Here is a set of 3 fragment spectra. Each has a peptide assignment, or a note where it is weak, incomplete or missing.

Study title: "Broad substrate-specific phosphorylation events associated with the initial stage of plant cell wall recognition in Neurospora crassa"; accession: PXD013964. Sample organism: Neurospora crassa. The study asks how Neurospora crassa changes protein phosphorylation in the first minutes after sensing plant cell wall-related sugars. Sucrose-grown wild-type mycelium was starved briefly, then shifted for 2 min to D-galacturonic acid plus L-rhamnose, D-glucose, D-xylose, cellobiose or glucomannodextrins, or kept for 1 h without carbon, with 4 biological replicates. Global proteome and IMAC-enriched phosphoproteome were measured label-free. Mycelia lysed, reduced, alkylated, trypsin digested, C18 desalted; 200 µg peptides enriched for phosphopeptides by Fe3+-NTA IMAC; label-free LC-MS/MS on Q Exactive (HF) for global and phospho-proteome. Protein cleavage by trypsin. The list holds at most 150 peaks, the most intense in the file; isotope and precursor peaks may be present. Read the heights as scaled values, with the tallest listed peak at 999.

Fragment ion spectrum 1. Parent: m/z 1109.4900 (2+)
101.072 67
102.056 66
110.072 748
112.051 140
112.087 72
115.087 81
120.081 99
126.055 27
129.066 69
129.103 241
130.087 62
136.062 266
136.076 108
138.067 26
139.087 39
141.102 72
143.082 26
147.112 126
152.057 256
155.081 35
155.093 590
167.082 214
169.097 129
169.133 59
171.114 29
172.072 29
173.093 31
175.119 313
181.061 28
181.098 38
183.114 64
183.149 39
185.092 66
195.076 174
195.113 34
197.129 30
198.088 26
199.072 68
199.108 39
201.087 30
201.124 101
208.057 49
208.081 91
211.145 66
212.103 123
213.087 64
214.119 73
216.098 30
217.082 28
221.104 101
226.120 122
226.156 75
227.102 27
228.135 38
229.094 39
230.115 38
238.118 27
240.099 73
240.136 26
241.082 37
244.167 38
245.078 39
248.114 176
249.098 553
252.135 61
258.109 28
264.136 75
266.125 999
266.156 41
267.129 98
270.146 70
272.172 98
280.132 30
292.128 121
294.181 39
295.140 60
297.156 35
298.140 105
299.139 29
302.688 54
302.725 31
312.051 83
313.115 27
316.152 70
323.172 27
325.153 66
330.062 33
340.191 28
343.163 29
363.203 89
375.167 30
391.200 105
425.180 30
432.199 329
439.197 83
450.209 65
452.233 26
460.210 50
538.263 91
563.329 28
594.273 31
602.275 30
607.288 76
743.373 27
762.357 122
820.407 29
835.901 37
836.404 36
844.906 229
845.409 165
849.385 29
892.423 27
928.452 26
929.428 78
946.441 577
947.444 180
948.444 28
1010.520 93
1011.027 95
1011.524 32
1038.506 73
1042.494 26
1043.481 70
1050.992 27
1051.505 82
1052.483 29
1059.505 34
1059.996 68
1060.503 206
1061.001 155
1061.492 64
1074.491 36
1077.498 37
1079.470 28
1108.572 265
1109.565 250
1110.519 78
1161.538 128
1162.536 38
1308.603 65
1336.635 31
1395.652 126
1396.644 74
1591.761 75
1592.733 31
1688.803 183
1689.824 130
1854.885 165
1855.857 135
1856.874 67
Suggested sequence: HQPS[+79.9663]PPVSFSQPSPAGSMGSR (prob. 0.99)
Taxon: Neurospora crassa; Stretches of unproven order: H1-Q2, P3-S4, P6-V7, P14-A15, G16-S17, M18-S20
Matched peaks: 101.072 [immonium Q], 110.072 [immonium H], 112.087 [immonium R-NH3], 120.081 [immonium F], 129.066 [internal-AG], 141.102 [internal-PA-CO], 167.082 [internal-PS-H2O], 169.097 [internal-PA], 169.133 [internal-PV-CO], 175.119 [y1+], 185.092 [internal-PS], 195.113 [internal-PP], 197.129 [internal-PV], 198.088 [internal-SQ-H2O], 216.098 [internal-SQ], 226.120 [internal-QP], 248.114 [b2-H2O+], 249.098 [b2-NH3+], 266.125 [b2+], 267.129 [b2+ isotope], 294.181 [internal-PPV], 432.199 [b4-H3PO4+], 450.209 [y4+], 594.273 [y6+], 762.357 [y8+], 835.901 [b17-H3PO4++], 836.404 [b17-H3PO4++ isotope], 844.906 [y17++], 845.409 [y17++ isotope], 849.385 [y9+], 929.428 [y10-NH3+], 946.441 [y10+], 947.444 [y10+ isotope], 948.444 [y10+ 2nd isotope], 1060.503 [precursor-H3PO4++], 1061.001 [precursor-H3PO4++ isotope], 1074.491 [y11+], 1161.538 [y12+], 1162.536 [y12+ isotope], 1308.603 [y13+], 1395.652 [y14+], 1396.644 [y14+ isotope], 1591.761 [y16+], 1688.803 [y17+], 1854.885 [y19-H3PO4+]

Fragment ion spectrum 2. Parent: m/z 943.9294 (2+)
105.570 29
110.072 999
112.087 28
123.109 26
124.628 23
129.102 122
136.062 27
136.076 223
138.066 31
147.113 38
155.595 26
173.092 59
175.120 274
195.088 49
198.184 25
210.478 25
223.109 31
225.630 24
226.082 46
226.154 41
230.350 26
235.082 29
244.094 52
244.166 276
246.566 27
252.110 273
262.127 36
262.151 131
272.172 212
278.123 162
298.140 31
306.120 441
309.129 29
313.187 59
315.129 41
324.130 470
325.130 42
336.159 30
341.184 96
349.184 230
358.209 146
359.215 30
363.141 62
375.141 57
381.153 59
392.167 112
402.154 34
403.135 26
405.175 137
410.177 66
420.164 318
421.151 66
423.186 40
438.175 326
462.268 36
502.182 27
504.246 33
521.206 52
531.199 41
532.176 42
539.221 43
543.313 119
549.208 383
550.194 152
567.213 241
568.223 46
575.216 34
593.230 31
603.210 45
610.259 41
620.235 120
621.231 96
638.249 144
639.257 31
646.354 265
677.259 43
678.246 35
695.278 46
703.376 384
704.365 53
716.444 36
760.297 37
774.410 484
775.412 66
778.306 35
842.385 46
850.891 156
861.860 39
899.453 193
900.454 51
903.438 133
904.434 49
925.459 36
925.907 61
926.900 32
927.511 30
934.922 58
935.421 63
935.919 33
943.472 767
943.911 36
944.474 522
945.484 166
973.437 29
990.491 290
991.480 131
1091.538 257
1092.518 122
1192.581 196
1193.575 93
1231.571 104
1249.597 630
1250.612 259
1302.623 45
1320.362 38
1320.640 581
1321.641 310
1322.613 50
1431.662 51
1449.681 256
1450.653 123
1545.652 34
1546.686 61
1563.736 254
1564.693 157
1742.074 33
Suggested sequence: EGHNEAGTTSEAGPSLSSR (prob. 0.99)
Taxon: Neurospora crassa; Stretches of unproven order: E1-G2, P14-S15
Matched peaks: 110.072 [immonium H], 112.087 [immonium R-NH3], 175.120 [y1+], 195.088 [internal-GH], 226.082 [internal-NE-H2O], 244.094 [internal-NE], 252.110 [internal-HN], 262.151 [y2+], 306.120 [b3-H2O+], 309.129 [internal-GHN], 315.129 [internal-NEA], 324.130 [b3+], 325.130 [b3+ isotope], 349.184 [y3+], 363.141 [internal-HNE-H2O], 381.153 [internal-HNE], 410.177 [a4+], 420.164 [b4-H2O+], 421.151 [b4-NH3+], 438.175 [b4+], 462.268 [y4+], 539.221 [a5+], 549.208 [b5-H2O+], 550.194 [b5-NH3+], 567.213 [b5+], 610.259 [a6+], 620.235 [b6-H2O+], 638.249 [b6+], 639.257 [b6+ isotope], 646.354 [y6+], 677.259 [b7-H2O+], 678.246 [b7-NH3+], 695.278 [b7+], 703.376 [y7+], 774.410 [y8+], 775.412 [y8+ isotope], 778.306 [b8-H2O+], 842.385 [y17-NH3++], 850.891 [y17++], 903.438 [y9+], 904.434 [y9+ isotope], 934.922 [precursor-H2O++], 935.421 [precursor-H2O++ isotope], 935.919 [precursor-H2O++ 2nd isotope], 990.491 [y10+], 1091.538 [y11+], 1192.581 [y12+], 1193.575 [y12+ isotope], 1231.571 [y13-H2O+], 1249.597 [y13+], 1302.623 [y14-H2O+], 1320.640 [y14+], 1321.641 [y14+ isotope], 1431.662 [y15-H2O+], 1449.681 [y15+], 1546.686 [y16-NH3+], 1563.736 [y16+]

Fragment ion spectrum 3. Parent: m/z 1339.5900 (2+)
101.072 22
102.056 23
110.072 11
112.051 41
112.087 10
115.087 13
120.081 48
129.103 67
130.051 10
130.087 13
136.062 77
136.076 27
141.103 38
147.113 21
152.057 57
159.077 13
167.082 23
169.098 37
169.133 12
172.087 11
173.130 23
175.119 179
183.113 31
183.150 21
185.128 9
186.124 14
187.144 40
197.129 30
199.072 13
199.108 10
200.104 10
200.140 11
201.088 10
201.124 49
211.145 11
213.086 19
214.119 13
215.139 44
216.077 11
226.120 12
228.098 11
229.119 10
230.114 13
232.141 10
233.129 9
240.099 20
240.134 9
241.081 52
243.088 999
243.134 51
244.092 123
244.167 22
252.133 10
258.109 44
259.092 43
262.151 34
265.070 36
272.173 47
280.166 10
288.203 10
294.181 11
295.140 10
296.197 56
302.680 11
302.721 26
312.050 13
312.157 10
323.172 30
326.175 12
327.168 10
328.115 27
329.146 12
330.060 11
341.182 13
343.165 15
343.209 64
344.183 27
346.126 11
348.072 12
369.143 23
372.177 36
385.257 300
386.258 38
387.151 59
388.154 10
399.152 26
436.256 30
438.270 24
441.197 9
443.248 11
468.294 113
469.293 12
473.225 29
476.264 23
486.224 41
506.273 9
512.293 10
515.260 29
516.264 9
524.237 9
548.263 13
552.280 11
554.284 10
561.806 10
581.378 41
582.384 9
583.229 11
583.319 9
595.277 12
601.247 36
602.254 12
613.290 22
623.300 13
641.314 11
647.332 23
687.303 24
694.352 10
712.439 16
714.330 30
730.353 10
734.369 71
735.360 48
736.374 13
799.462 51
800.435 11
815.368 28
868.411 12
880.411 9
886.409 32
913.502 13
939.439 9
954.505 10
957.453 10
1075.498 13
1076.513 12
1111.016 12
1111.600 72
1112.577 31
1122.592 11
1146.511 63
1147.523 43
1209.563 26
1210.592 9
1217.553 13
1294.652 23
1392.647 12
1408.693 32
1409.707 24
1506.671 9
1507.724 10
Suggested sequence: VTIEESASSAVNGGS[+79.9663]PTNSMLT[+79.9663]PIR (prob. 0.75)
Matched peaks: 102.056 [immonium E], 112.087 [immonium R-NH3], 173.130 [a2+], 175.119 [y1+], 183.113 [b2-H2O+], 201.124 [b2+], 288.203 [y2+], 296.197 [b3-H2O+], 328.115 [internal-EES-H2O], 344.183 [internal-TIE], 346.126 [internal-EES], 372.177 [internal-IEE], 385.257 [y3+], 386.258 [y3+ isotope], 443.248 [b4+], 468.294 [y4-H3PO4+], 469.293 [y4-H3PO4+ isotope], 473.225 [internal-TIEE], 548.263 [y4-H2O+], 554.284 [b5-H2O+], 581.378 [y5-H3PO4+], 582.384 [y5-H3PO4+ isotope], 641.314 [b6-H2O+], 730.353 [b7+], 799.462 [y7-H3PO4+], 880.411 [y7-NH3+], 886.409 [b9-H2O+], 913.502 [y8-H3PO4+], 957.453 [b10-H2O+], 1111.600 [y10-H3PO4+], 1209.563 [y10+], 1392.647 [y13-H3PO4+], 1506.671 [y14-H3PO4+]